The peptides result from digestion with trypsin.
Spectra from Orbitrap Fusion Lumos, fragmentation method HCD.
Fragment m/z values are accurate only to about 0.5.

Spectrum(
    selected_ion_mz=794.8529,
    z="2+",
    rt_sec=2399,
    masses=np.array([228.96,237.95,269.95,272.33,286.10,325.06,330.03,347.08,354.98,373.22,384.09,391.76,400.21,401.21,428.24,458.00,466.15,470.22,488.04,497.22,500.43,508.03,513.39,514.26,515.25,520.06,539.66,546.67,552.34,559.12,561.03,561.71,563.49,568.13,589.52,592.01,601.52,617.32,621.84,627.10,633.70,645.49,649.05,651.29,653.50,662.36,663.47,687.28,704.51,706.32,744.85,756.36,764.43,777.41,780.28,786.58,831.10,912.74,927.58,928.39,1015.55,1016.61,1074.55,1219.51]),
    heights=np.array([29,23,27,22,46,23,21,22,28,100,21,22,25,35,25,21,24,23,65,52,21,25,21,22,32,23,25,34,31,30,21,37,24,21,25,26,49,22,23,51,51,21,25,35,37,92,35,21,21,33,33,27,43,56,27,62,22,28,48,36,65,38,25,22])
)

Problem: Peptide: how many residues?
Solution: 13 residues.

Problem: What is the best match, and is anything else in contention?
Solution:
* [Gln->pyro-Glu]-QGTMNFYYLDPEK - 99%

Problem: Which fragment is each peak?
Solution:
  373.22 y3
  384.09 b4-NH3
  401.21 b4
  470.22 y4-H2O
  497.22 b5-H2O
  515.25 b5
  601.52 y5
  662.36 b6
  663.47 b6 13C
  764.43 y6
  927.58 y7
  1074.55 y8

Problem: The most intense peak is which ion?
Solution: Peak at m/z 373.22, assigned y3: the last 3 residues (PEK), charge 1+.

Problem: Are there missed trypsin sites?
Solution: There are none.